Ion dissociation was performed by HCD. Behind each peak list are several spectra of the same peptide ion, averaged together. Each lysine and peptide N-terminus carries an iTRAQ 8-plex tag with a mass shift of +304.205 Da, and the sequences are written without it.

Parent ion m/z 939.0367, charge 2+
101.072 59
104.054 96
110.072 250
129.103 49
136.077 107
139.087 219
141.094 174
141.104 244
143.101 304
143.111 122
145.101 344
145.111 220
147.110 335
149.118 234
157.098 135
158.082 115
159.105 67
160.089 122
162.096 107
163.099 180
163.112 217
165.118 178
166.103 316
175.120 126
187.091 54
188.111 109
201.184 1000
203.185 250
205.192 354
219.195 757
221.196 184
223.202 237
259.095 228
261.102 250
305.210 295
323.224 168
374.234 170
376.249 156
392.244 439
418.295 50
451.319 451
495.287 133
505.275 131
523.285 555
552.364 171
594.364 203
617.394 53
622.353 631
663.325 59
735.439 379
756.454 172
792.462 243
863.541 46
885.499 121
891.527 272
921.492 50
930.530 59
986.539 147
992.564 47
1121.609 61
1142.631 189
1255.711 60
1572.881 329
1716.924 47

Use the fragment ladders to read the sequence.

Taking the precursor at m/z 939.0367 with its charge of 2+, we get a neutral mass of 1876.059 Da.

The y-ion series, read from the C-terminus, with a start of 19.018 (water plus a proton):
y1 451.319: +432.301 = K(+304.21)
y2 552.364: +101.045 = T
y4 756.454: +204.090 = a gap that may be F + G (this step gives no order)
y5 885.499: +129.045 = E
y6 986.539: +101.040 = T
y(n) 1142.631: +156.092 = a gap that may be R, or G + V (this step gives no order)
y(n) 1255.711: +113.080 = L/I
The whole peptide (MH+) lies 621.36 above the last y ion, matching a stretch of undetermined residues

b ladder as read from the N-terminus, with a proton (1.007) as the base:
b1 392.244: +391.237 = S with the terminal +304.21
b2 523.285: +131.041 = M
b3 622.353: +99.068 = V
b4 735.439: +113.086 = L/I
b5 792.462: +57.023 = G
b6 891.527: +99.065 = V
b7 992.564: +101.037 = T
b8 1121.609: +129.045 = E

The steps fix SMVLGVTE[204.090]TK, where a mass stands for residues that they leave open. L is written for L/I.

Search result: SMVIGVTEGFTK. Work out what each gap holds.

Gap 204.090 -> GF (204.090)
Whole peptide: calculated 1876.059 Da, measured 1876.059.

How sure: 0.99
Annotated peaks: imm M at 104.054, tag ion at 305.210, b1 at 392.244, y1 at 451.319, a2 at 495.287, b2-H2O at 505.275, b2 at 523.285, y2 at 552.364, a3 at 594.364, b3 at 622.353, b4 at 735.439, y4 at 756.454, b5 at 792.462, a6 at 863.541, y5 at 885.499, b6 at 891.527, p-NH3^2 at 930.530, y6 at 986.539, b7 at 992.564, b8 at 1121.609, y8 at 1142.631, y9 at 1255.711